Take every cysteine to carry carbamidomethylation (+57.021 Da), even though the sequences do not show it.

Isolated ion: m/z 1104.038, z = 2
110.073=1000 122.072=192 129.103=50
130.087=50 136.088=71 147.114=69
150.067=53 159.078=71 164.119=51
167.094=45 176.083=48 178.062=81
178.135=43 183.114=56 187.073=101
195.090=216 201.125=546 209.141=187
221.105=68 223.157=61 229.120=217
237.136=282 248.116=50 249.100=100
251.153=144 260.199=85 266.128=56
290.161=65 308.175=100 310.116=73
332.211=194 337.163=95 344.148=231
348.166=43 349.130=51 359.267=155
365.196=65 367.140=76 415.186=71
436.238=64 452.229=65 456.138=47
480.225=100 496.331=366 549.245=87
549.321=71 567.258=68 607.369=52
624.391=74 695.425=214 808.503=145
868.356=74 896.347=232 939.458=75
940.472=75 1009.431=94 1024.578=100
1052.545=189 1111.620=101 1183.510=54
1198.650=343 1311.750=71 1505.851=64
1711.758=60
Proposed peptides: {"DLDADGN[Deamidated]GHLSSSELAQHVLK": "99%"}
Modified residues: deamidation on N7
Theoretical neutral mass: 2206.0502 Da
Cleavages seen: 14 of 20
Protein: Follistatin-related protein 4 (FSTL4, Q6MZW2)
Location: 185-205
Species: Homo sapiens
Order not shown by the fragments: D1-L2, D5-H9, S13-E14
Fragment matches:
| m/z | ion |
|---|---|
| 110.073 | imm H |
| 129.103 | y1-H2O |
| 130.087 | y1-NH3 |
| 147.114 | y1 |
| 159.078 | int. DA-CO |
| 167.094 | int. GH-CO |
| 187.073 | int. DA |
| 195.090 | int. GH |
| 201.125 | a2 |
| 209.141 | int. HV-CO |
| 223.157 | int. HL-CO |
| 229.120 | b2 |
| 237.136 | int. HV |
| 251.153 | int. HL |
| 260.199 | y2 |
| 266.128 | int. QH |
| 308.175 | int. GHL |
| 310.116 | int. N[Deamidated]GH |
| 337.163 | int. AQH |
| 344.148 | b3 |
| 359.267 | y3 |
| 365.196 | int. QHV |
| 367.140 | int. GN[Deamidated]GH |
| 415.186 | b4 |
| 436.238 | int. AQHV |
| 496.331 | y4 |
| 607.369 | y5-NH3 |
| 624.391 | y5 |
| 695.425 | y6 |
| 808.503 | y7 |
| 868.356 | a9 |
| 896.347 | b9 |
| 1009.431 | b10 |
| 1024.578 | y9 |
| 1111.620 | y10 |
| 1183.510 | b12 |
| 1198.650 | y11 |
| 1311.750 | y12 |
| 1711.758 | b17 |

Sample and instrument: Material from Homo sapiens was analysed. Proteolysis was carried out with trypsin. Ion dissociation was performed by HCD.